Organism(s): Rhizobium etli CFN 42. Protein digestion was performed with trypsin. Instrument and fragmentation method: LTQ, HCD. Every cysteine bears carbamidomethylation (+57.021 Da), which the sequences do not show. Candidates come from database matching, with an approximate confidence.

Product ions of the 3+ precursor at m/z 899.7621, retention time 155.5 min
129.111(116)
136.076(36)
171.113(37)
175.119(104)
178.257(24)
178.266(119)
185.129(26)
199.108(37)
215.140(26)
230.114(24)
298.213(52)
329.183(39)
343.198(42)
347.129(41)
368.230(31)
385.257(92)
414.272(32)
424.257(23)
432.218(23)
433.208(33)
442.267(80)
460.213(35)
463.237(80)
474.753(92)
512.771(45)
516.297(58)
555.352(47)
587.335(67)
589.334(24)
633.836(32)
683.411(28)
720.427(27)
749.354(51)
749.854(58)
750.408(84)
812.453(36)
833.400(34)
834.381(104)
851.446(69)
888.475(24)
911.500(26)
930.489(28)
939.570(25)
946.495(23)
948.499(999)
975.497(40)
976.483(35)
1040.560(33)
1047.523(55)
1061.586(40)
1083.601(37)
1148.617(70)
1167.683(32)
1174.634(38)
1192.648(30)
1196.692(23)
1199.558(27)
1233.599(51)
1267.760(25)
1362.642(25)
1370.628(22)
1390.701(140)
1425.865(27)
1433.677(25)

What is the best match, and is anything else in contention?
1. LTGAVLGAESCGTDGCSIPTYAMPLR [99%]

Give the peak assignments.
imm. Y 136.076
internal AV 171.113
y1 175.119
internal PT 199.108
b2 215.140
internal TGA 230.114
internal TGAV 329.183
b4 343.198
y3-17 368.230
y3 385.257
a5 414.272
b5-18 424.257
internal PTYA 433.208
b5 442.267
y8^2 474.753
y4 516.297
b6 555.352
y5 587.335
b8 683.411
b9 812.453
y7 851.446
y8-18 930.489
y8 948.499
y9 1061.586
y10 1148.617

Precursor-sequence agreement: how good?
Error in ppm: +1.4 (calculated m/z 899.7609).

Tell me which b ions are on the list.
b2, b4, b5, b6, b8 and b9.

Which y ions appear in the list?
y1, y3, y4, y5, y7, y8, y9 and y10.